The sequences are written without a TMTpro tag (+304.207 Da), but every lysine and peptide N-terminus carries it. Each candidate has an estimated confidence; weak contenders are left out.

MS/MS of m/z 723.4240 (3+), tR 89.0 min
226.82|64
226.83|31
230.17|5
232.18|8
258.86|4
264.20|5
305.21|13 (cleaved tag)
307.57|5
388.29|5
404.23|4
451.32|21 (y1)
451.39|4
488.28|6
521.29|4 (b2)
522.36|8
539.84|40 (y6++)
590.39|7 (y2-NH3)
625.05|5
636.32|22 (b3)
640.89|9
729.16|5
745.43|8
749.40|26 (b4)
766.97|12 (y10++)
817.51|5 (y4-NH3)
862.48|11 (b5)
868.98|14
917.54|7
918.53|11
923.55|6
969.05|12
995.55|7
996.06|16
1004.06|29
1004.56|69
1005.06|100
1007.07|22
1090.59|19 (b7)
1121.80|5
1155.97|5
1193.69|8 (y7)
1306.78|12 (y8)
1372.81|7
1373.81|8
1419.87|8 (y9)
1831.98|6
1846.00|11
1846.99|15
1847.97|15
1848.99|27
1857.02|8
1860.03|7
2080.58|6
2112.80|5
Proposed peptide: SEDLILDMLNIRK (99%)
PTMs: only the fixed ones
Elemental formula: C83[13C]14H168N20[15N]4O28S
Calculated monoisotopic mass: 2167.2532 Da
Error: -1.4 ppm
Bond coverage: 7 of 12
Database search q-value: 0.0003
From protein: Adventurous gliding motility protein U (agmU, Q6MMZ1)
Position in protein: 555-567
Residues the ladder does not order: S1-E2, M8-R12

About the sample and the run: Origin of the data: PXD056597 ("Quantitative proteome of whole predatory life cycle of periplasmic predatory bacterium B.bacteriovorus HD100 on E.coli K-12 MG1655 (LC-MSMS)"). Species sampled: Bdellovibrio bacteriovorus HD100. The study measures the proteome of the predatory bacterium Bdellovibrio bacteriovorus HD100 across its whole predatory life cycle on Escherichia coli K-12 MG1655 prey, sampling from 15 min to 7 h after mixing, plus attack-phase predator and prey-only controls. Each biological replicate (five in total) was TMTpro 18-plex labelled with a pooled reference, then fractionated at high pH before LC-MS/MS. Recorded for this sample: strain: HD100 and K-12 MG1655; material: cell pellet; genotype: wild type; medium: Ca/HEPES buffer. The enzyme used for digestion was trypsin. For these measurements the instrument was Orbitrap Fusion Lumos.